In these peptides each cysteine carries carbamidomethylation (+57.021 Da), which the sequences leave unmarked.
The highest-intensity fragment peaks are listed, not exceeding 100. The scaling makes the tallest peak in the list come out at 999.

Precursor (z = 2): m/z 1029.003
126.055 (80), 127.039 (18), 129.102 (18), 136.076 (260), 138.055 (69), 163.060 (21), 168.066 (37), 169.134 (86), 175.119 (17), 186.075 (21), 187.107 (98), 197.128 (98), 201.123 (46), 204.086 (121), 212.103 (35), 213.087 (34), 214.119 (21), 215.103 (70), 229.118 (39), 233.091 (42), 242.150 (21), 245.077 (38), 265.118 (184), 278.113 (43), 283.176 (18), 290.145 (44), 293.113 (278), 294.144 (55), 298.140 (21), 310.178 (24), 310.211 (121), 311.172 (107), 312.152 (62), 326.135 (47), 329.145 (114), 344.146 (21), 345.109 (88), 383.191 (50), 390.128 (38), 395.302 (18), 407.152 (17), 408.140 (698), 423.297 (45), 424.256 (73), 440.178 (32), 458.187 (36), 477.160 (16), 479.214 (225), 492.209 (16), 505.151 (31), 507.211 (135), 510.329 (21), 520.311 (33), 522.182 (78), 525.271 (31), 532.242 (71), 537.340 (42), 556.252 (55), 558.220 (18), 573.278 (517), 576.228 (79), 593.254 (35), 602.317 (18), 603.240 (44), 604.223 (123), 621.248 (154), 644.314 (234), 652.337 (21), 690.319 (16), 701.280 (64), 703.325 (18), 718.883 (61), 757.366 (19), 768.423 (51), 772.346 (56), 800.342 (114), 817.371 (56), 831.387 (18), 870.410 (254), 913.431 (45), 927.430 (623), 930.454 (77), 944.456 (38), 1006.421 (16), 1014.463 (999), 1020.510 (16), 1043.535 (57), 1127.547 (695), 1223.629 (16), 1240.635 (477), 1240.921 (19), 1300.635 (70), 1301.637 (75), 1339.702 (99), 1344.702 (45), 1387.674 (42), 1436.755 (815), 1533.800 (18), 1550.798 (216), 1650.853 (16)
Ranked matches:
1) YEDVNPVLLSGPEAPWRD, near certain, 99%
Molecular formula: C93H137N23O30
From protein: Multiple inositol polyphosphate phosphatase 1 (MINPP1, Q9UNW1)
Position in protein: 53-70
Protein's organism: Homo sapiens
Precursor neutral mass: 2055.991 Da
Stretches of unproven order: Y1-E2, P12-E13, P15-W16, R17-D18
Matched peaks:
- immonium Y, 136.076
- internal-PV-CO, 169.134
- internal-DV-CO, 187.107
- internal-PV, 197.128
- internal-LS, 201.123
- internal-NP, 212.103
- internal-VN, 214.119
- internal-DV, 215.103
- internal-ED, 245.077
- a2, 265.118
- y2, 290.145
- b2, 293.113
- internal-PEA, 298.140
- internal-PVL, 310.211
- internal-VNP, 311.172
- internal-EDV-H2O, 326.135
- internal-DVN, 329.145
- internal-EDV, 344.146
- b3-H2O, 390.128
- b3, 408.140
- internal-PVLL, 423.297
- internal-NPVL, 424.256
- internal-EDVN, 458.187
- a4, 479.214
- b4, 507.211
- internal-PVLLS, 510.329
- y4-NH3, 556.252
- y4, 573.278
- a5, 593.254
- b5-H2O, 603.240
- b5-NH3, 604.223
- b5, 621.248
- y5, 644.314
- b6-NH3, 701.280
- y13²⁺, 718.883
- b7-NH3, 800.342
- b7, 817.371
- y7, 870.410
- b8-NH3, 913.431
- y8, 927.430
- b8, 930.454
- y9, 1014.463
- b9, 1043.535
- y10, 1127.547
- y11, 1240.635
- y12, 1339.702
- y13, 1436.755
- y14, 1550.798

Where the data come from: This one is from Homo sapiens. Fragmentation type: HCD.